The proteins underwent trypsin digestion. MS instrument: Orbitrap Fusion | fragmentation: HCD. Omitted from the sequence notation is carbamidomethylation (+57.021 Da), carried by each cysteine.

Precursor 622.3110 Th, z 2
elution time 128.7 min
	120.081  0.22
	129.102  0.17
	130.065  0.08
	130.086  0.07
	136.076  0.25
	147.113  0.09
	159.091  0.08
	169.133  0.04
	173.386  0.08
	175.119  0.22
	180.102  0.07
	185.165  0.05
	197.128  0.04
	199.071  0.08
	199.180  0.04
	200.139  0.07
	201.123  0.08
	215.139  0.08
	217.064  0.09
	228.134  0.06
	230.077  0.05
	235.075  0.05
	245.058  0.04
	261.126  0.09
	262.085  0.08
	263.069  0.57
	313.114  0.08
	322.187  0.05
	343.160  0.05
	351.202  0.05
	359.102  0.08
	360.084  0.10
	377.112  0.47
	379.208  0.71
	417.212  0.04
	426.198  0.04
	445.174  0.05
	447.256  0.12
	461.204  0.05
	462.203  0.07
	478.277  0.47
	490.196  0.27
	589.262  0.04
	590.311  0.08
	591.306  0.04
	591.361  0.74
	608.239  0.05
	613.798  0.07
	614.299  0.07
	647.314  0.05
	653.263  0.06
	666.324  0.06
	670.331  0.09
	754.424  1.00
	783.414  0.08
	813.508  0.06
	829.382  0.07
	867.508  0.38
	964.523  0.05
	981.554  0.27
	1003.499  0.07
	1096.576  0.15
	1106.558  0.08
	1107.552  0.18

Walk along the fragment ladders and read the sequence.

At charge 2+, a precursor m/z of 622.3110 gives a neutral mass of 1242.607 Da.

The y series goes from the C-terminus, and its starting value is water plus a proton (19.018):
y1 175.119: +156.101 = R
y2 322.187: +147.068 = F
y3 379.208: +57.021 = G
y4 478.277: +99.069 = V
y5 591.361: +113.084 = L/I
y6 754.424: +163.063 = Y
y7 867.508: +113.084 = L/I
y8 981.554: +114.046 = N
y9 1096.576: +115.022 = D
MH+ - last y ion: 147.04 = M(+15.99)

From the N-terminus, the b series, with one proton (1.007) as its origin:
b2 263.069: +262.062 = possibly D + M(+15.99), or M + M (order not shown)
b3 377.112: +114.043 = N
b4 490.196: +113.084 = L/I
b5 653.263: +163.067 = Y

The spectrum is assigned to M[+15.9949]DNLYLVGFR, calculated mass 1242.607 Da. The masses do not tell L from I, so that choice is not read from the ladders.

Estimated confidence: 99%
Peak assignments:
754.424	y6
591.361	y5
379.208	y3
263.069	b2
478.277	y4
377.112	b3
867.508	y7
981.554	y8
490.196	b4
136.076	imm Y
120.081	imm F
175.119	y1
1096.576	y9
360.084	b3-NH3
199.071	b2-CH4SO
313.114	b3-CH4SO
590.311	precursor-CH4SO^2
359.102	b3-H2O
462.203	a4
614.299	precursor-NH3^2+i
200.139	int(NL-CO)
613.798	precursor-NH3^2
228.134	int(NL)
653.263	b5
964.523	y8-NH3
343.160	int(DNL)
230.077	int(DN)
235.075	a2
322.187	y2
426.198	b4-CH4SO
245.058	b2-H2O
589.262	b5-CH4SO